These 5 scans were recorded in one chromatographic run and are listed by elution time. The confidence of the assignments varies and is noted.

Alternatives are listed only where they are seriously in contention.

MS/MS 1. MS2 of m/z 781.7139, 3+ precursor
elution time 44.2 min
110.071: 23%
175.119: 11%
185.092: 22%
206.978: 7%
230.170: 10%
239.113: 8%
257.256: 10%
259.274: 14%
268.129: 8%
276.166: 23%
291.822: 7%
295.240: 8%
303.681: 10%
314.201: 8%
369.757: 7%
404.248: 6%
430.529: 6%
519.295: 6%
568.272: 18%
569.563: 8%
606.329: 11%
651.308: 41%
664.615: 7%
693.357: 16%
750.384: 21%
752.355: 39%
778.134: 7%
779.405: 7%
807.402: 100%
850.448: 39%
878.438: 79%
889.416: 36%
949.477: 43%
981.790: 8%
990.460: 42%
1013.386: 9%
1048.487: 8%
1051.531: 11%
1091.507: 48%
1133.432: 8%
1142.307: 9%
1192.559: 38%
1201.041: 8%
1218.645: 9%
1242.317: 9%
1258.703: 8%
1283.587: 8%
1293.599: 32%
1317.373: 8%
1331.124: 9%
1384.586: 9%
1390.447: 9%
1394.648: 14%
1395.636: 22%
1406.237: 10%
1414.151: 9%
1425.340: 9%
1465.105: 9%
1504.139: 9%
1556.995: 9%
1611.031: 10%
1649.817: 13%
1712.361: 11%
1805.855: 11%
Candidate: (+229.16)-STTSSGGAATTTTTHTT(-18.01)YETR (85%)
Chemical formula: C93[13C]4H156N27[15N]O39
Monoisotopic mass: 2342.1189 Da
Share of listed intensity explained: 67%
Backbone bonds with an ion: 17 of 20
Measured neutral mass: 2342.120 Da
Fragment annotation: imm(H) 110.071, y1 175.119, internal TT(-18.01) 185.092, cleaved tag 230.170, internal TH 239.113, y2 276.166, b3 519.295, y4 568.272, b4 606.329, y5 651.308, b5 693.357, b6 750.384, y6 752.355, a7 779.405, b7 807.402, a8 850.448, b8 878.438, y7 889.416, b9 949.477, y8 990.460, y9 1091.507, y10 1192.559, y11 1293.599, y12 1394.648

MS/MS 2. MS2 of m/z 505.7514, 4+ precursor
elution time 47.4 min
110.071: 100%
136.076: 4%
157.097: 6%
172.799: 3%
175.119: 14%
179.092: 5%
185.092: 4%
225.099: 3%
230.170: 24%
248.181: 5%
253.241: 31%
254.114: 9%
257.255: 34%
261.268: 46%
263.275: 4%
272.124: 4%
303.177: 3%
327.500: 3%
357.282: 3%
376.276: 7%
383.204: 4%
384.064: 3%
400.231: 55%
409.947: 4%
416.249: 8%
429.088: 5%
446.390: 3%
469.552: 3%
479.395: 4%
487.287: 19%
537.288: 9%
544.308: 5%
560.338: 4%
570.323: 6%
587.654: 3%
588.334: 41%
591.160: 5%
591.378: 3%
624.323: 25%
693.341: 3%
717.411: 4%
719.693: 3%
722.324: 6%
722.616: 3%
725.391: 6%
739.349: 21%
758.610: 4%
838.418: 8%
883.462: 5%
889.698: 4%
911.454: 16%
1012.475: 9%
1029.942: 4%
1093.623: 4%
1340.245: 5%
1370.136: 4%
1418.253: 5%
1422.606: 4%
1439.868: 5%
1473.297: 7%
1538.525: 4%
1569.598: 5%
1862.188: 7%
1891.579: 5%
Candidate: (+229.16)-WATHGEPSSVN(+0.98)SHPQR (99%)
Chemical formula: C84[13C]4H131N26[15N]O28
Monoisotopic mass: 2018.9761 Da
Share of listed intensity explained: 61%
Backbone bonds with an ion: 13 of 15
Protein's organism: Mytilus galloprovincialis
Measured neutral mass: 2018.976 Da
Fragment annotation: imm(H) 110.071, internal PS-28 157.097, y1 175.119, internal PS 185.092, internal SH 225.099, cleaved tag 230.170, internal PSS-18 254.114, internal PSS 272.124, y2 303.177, y3-17 383.204, y3 400.231, b1 416.249, b2 487.287, y4 537.288, a3 560.338, b3-18 570.323, b3 588.334, y5 624.323, y6-17 722.324, b4 725.391, y6 739.349, y7 838.418, a6 883.462, b6 911.454, y9 1012.475

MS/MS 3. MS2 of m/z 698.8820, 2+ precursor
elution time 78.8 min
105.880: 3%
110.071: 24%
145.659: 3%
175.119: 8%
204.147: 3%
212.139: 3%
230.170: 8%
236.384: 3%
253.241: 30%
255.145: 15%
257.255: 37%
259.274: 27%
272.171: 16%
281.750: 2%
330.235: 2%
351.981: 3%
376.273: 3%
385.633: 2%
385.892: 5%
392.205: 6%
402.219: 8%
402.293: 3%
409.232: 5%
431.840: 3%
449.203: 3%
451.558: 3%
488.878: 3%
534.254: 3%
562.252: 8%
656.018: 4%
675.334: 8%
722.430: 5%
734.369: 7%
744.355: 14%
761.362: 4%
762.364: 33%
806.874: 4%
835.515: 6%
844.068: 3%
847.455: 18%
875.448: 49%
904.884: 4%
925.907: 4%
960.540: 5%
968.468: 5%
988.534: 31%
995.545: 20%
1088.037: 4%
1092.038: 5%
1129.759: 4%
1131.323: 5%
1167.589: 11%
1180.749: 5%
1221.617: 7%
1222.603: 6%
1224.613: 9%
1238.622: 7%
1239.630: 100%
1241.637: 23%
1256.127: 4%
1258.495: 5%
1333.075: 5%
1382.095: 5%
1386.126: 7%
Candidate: (+229.16)-GDC(+57.02)ISIIHPR (99%)
Chemical formula: C57[13C]4H102N17[15N]O17S
Monoisotopic mass: 1395.7496 Da
Share of listed intensity explained: 44%
Backbone bonds with an ion: 8 of 9
Protein's organism: Mytilus galloprovincialis
Measured neutral mass: 1395.749 Da
Fragment annotation: imm(H) 110.071, y1 175.119, cleaved tag 230.170, y2-17 255.145, y2 272.171, y3-17 392.205, b2 402.219, y3 409.232, a3 534.254, b3 562.252, b4 675.334, y6 722.430, a5 734.369, b5-18 744.355, b5 762.364, y7 835.515, a6 847.455, b6 875.448, a7 960.540, b7 988.534, y8 995.545

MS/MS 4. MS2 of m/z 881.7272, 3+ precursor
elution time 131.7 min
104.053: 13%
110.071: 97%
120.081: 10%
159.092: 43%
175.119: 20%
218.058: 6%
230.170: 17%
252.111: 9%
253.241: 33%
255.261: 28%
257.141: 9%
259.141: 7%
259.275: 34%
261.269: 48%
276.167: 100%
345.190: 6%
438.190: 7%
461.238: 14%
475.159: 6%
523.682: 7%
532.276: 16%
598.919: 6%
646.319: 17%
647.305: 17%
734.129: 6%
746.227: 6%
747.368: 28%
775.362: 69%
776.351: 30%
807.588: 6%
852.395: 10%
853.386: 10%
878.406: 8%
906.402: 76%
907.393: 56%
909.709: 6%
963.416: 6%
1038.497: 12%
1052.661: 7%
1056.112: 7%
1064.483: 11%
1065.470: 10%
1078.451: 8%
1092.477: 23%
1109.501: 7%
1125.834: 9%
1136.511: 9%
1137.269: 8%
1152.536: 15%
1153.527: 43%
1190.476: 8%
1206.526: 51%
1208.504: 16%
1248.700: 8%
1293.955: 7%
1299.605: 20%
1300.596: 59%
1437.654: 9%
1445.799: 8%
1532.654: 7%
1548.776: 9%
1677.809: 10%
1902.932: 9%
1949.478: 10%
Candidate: (+229.16)-AC(+57.02)ANEMWNHFN(+0.98)SVNNSFNTR (85%) / (+229.16)-AC(+57.02)ANEMWNHFNSVNNSFN(+0.98)TR (10%)
Chemical formula: C109[13C]4H164N33[15N]O36S2
Monoisotopic mass: 2642.1593 Da
Share of listed intensity explained: 63%
Backbone bonds with an ion: 13 of 19
Protein's organism: Mytilus galloprovincialis
Measured neutral mass: 2642.160 Da
Fragment annotation (top candidate): imm(M) 104.053, imm(H) 110.071, imm(F) 120.081, imm(W) 159.092, y1 175.119, cleaved tag 230.170, internal NH 252.111, y2-17 259.141, y2 276.167, internal WNH 438.190, b2 461.238, internal C(+57.02)ANE 475.159, b3 532.276, b4 646.319, a5 747.368, b5 775.362, y13^2+ 776.351, y7 852.395, a6 878.406, b6 906.402, y9 1038.497, a7 1064.483, b7 1092.477, y10 1153.527, b8 1206.526, y11 1300.596, y12 1437.654

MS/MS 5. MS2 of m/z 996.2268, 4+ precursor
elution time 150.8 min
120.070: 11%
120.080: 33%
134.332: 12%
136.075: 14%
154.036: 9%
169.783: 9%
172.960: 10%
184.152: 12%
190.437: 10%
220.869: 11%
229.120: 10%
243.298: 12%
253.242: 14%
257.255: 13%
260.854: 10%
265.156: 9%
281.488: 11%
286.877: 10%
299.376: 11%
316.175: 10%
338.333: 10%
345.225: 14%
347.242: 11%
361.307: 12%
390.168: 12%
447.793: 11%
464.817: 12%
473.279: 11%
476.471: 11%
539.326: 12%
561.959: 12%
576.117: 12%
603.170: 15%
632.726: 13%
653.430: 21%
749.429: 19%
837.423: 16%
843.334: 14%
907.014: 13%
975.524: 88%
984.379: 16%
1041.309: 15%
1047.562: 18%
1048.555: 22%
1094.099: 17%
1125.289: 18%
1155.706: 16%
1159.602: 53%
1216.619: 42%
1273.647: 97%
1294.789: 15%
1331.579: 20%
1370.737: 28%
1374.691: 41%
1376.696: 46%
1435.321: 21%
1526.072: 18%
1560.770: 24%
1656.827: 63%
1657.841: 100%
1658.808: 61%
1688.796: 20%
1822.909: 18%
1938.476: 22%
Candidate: (+229.16)-RGPIGP(+15.99)SGPP(+15.99)GYC(+57.02)EFC(+57.02)NFAPGQTGGP(+15.99)APEYIQLGR (15%) / (+229.16)-RGPIGPSGP(+15.99)P(+15.99)GYC(+57.02)EFC(+57.02)NFAPGQTGGP(+15.99)APEYIQLGR (15%)
Measured neutral mass: 3980.878 Da
Fragment annotation (top candidate): imm(F) 120.080, imm(Y) 136.075, y3 345.225, y4 473.279, b4 653.430, y6 749.429, y8 975.524, b9-17 1047.562, y10 1159.602, y11 1216.619, y12 1273.647, y13 1374.691, y16 1656.827, y16 13C 1657.841

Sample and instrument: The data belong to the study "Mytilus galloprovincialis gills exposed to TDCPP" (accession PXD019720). Derived from Mytilus galloprovincialis. Recorded for this sample: run type: fraction series; material: gills; mixed conditions: control, solvent control (acetone) and TDCPP 10 µg/L at 7 and 28 days; extract: high pH reversed-phase peptide fraction; fraction: fraction 7. Digestion enzyme: trypsin. The spectra were recorded on LTQ Orbitrap Elite.